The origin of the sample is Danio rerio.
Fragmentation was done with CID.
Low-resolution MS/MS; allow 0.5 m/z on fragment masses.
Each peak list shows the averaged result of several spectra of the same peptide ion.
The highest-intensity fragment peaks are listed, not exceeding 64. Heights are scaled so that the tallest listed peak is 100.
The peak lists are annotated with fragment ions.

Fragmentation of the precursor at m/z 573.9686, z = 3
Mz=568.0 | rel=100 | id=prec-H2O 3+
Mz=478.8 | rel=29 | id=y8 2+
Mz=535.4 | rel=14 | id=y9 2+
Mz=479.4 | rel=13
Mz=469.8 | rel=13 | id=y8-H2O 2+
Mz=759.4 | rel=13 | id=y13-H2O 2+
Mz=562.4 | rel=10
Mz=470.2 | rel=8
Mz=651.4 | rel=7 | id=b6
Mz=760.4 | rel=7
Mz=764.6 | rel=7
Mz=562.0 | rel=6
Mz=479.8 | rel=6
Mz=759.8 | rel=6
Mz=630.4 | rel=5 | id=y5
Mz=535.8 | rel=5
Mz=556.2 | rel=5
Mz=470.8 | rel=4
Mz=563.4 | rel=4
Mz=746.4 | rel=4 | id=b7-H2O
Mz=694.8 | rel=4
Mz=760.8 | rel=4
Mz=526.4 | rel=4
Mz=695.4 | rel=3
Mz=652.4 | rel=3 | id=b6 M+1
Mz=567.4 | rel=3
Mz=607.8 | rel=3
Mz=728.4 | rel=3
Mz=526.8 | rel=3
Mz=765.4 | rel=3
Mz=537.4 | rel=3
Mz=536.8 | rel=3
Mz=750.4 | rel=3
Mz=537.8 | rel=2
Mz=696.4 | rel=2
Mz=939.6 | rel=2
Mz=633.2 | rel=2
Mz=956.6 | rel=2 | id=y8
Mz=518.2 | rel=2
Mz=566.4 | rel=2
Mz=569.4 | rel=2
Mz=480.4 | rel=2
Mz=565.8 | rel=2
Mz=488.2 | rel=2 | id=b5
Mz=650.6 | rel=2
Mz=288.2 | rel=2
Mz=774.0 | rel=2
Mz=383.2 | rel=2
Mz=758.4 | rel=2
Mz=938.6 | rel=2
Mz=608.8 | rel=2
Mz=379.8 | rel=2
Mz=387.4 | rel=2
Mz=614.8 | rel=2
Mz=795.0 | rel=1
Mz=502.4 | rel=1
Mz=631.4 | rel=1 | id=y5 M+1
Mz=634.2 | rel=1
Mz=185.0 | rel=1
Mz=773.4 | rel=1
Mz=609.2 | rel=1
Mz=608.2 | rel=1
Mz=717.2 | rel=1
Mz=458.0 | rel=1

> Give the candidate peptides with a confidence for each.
{"IAESSYLPTQQDVLR": "secure"}